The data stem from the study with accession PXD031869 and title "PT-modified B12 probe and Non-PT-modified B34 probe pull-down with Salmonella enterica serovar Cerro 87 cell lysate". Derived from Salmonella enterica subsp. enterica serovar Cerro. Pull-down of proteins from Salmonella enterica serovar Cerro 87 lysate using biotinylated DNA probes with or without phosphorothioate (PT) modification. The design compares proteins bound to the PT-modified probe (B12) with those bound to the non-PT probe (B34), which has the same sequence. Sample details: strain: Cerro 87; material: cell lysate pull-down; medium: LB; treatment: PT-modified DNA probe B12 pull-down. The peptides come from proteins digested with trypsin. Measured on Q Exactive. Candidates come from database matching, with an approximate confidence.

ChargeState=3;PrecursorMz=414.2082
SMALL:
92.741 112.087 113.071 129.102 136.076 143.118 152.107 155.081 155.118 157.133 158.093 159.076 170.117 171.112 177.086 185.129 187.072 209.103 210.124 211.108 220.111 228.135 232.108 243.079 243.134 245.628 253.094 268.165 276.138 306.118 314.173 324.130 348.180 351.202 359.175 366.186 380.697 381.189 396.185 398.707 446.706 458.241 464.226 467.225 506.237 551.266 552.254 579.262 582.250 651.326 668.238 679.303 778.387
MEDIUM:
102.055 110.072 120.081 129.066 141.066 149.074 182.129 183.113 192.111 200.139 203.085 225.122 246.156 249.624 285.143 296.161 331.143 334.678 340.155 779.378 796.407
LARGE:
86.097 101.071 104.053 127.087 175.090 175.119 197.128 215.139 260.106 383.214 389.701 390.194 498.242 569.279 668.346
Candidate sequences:
1. ELAMQVADHAR, probability 99%
Mods: none | Elemental formula: C51H85N17O17S | Calculated monoisotopic mass: 1239.6030 Da | Error: -0.2 ppm | Backbone bonds with an ion: 9 of 10 | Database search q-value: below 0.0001 | Residues the ladder does not order: E1-L2
Fragment annotation: y5 569.28 | y3 383.21 | a2 215.14 | y7-NH3^2 390.19 | Imm-M 104.05 | Imm-L/I 86.10 | y6 668.35 | AM-CO internal 175.09 | y7-H2O^2 389.70 | Imm-Q 101.07 | y1 175.12 | MQ internal 260.11 | y4 498.24 | y2 246.16 | QV-CO internal 200.14 | y5^2 285.14 | y7 796.41 | AM internal 203.09 | Imm-H 110.07 | AMQ internal 331.14 | y7-NH3 779.38 | b3-H2O 296.16 | a1 102.06 | b2-H2O 225.12 | y6^2 334.68 | y3^2 192.11 | y4^2 249.62 | b2 243.13 | y7^2 398.71 | y8^2 464.23 | VA-CO internal 143.12 | ADH internal 324.13 | y5-NH3 552.25 | y3-NH3 366.19 | QV internal 228.14 | LA-CO internal 157.13 | Imm-R-NH3 112.09 | y5-H2O 551.27 | y6-NH3 651.33 | DH internal 253.09 | HA internal 209.10 | b3 314.17 | MQV internal 359.18 | LA internal 185.13 | y5-H2O^2 276.14 | AD internal 187.07 | VA internal 171.11 | AD-CO internal 159.08 | y1-NH3 158.09